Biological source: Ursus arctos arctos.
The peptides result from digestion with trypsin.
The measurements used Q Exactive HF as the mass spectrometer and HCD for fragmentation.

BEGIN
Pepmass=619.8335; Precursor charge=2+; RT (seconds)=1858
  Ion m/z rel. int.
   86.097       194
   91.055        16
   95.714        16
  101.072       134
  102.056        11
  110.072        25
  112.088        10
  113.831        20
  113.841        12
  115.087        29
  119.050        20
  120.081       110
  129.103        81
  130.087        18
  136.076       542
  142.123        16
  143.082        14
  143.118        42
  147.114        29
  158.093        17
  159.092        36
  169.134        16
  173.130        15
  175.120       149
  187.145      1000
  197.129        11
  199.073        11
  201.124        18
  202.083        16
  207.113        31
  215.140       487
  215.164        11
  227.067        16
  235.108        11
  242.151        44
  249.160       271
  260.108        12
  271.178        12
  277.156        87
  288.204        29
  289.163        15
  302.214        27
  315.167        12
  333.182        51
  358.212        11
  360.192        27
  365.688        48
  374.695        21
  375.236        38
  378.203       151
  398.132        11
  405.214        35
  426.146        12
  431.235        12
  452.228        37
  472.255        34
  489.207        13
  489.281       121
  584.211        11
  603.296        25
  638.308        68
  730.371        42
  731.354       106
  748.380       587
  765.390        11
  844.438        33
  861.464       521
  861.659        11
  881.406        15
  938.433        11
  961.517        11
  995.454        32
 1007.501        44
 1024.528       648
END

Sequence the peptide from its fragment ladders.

Since the precursor at m/z 619.8335 has charge 2+, its neutral mass is 1237.652 Da.

y series, C-terminal residue first, counted from water plus a proton (19.018):
y1 175.120: +156.102 = R
y2 288.204: +113.084 = L/I
y3 375.236: +87.032 = S
y4 489.281: +114.045 = N
y6 748.380: +259.099 = a mass that would fit C(+57.02) + V, or M + Q
y7 861.464: +113.084 = L/I
y8 1024.528: +163.064 = Y
How far from the last y ion to MH+? 214.13 = a mass that would fit L/I + T

Here is the b series, read from the N-terminus and starting from a proton (1.007):
b2 215.140: +214.133 = a mass that would fit L/I + T
b3 378.203: +163.063 = Y

Together the steps give {214.133}YL{259.099}NSLR, with each open stretch written as its mass. L is written for L/I.

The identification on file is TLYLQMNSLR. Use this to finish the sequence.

214.133 Da is TL, whose residues add up to 214.132.
259.099 Da is QM, whose residues add up to 259.099.
Whole peptide: calculated 1237.649 Da, measured 1237.652.

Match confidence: 0.99
Peaks accounted for: imm(L/I) (86.10); imm(Q) (101.07); imm(R-NH3) (112.09); imm(Y) (136.08); y1-NH3 (158.09); internal-SL-CO (173.13); y1 (175.12); a2 (187.15); b2-H2O (197.13); internal-SL (201.12); internal-NS (202.08); b2 (215.14); internal-LQ (242.15); internal-LY-CO (249.16); internal-QM (260.11); y2-NH3 (271.18); internal-LY (277.16); y2 (288.20); internal-NSL (315.17); y3-NH3 (358.21); b3-H2O (360.19); y6-H2O^2 (365.69); y6^2 (374.70); y3 (375.24); b3 (378.20); internal-YLQ (405.21); y7^2 (431.24); y4-NH3 (472.26); y4 (489.28); y5-NH3 (603.30); y6-H2O (730.37); y6-NH3 (731.35); y6 (748.38); y7-NH3 (844.44); y7 (861.46); y8-NH3 (1007.50); y8 (1024.53)